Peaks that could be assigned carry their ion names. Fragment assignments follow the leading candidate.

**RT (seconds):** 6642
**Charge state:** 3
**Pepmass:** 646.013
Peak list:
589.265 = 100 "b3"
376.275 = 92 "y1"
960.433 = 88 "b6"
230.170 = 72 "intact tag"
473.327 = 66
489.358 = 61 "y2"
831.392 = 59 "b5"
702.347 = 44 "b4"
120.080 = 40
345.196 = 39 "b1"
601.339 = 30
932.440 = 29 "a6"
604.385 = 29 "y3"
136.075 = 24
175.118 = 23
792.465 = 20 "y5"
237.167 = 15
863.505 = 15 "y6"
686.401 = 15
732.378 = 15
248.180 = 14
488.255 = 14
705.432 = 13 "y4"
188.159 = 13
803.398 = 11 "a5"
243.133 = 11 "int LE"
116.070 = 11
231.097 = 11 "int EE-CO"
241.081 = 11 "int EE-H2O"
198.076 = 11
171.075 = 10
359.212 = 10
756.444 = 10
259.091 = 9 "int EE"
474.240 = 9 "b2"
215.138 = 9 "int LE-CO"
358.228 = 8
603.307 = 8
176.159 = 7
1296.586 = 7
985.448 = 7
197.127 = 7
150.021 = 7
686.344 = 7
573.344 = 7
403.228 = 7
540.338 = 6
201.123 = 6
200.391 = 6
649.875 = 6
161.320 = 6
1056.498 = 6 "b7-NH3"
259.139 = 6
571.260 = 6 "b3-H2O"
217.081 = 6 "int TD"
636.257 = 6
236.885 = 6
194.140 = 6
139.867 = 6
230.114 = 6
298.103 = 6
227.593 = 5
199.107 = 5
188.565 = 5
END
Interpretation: [+229.1629]-N[+0.9840]EDLEEIASTDLK[+229.1629]
Probability: 0.99
Alternative assignments: none close
PTMs: a TMT 6/10/11-plex tag on the N-terminus, deamidation on N1 and a TMT 6/10/11-plex tag on K13
Formula: C77[13C]8H140N16[15N]2O32
Calculated mass: 1935.0090 Da
Backbone bonds with an ion: 12 of 12
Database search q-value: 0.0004
Protein match: Immunoglobulin-binding protein 1 (IGBP1, P78318)
Residues: 65-77
Taxon: Homo sapiens
Residues whose order the peaks leave open: none

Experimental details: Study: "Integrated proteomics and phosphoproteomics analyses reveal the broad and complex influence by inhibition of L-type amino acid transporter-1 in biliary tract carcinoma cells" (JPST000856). Sample: Homo sapiens. The sample: strain: KKU-213; material: biliary tract cancer cells; extract: whole proteome. The peptides result from digestion with trypsin. Acquisition instrument: Q Exactive.